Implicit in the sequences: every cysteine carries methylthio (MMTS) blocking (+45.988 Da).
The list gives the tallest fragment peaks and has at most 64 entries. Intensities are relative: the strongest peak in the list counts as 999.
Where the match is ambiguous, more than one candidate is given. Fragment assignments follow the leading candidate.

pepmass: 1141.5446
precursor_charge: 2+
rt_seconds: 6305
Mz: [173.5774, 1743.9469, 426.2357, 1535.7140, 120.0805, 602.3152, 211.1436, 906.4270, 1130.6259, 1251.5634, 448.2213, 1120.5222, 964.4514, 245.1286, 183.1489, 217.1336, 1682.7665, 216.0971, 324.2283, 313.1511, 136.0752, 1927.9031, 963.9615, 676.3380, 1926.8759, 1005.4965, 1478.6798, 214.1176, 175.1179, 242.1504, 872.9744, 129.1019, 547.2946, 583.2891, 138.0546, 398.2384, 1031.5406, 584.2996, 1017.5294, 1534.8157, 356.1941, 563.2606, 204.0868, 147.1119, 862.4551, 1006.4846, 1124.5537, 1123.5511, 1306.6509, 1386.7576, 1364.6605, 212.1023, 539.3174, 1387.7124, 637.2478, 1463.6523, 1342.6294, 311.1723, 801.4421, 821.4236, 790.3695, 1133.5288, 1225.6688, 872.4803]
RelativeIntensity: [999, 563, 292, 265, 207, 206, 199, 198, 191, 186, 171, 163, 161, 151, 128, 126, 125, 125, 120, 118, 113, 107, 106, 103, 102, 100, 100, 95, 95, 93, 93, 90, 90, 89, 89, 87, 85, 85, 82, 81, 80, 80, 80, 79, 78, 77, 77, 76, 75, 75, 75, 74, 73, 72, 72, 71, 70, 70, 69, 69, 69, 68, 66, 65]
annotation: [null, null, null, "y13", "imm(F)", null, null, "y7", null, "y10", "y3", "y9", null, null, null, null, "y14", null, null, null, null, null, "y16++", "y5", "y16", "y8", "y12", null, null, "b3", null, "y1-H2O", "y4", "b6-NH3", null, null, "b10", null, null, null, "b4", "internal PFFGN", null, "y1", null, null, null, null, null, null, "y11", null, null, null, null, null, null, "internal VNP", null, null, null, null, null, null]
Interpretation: AAVNPFFGNLMDVTEEVWDK (99%)
Modifications: none; Molecular formula: C104H152N24O32S; Mass error: +0.9 ppm; Intensity explained: 32%; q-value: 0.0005; Protein: Dehydrogenase/reductase SDR family member 4 (Dhrs4, Q99LB2); Neutral mass: 2281.075 Da

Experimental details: The sample was obtained from Mus musculus. The sample: material: lacrimal gland; strain: BALB/c; health: healthy control; time: 38 weeks of age; extract: urea lysate, S-Trap tryptic digest. Digest: trypsin. Which instrument and fragmentation? Orbitrap Fusion ETD and HCD.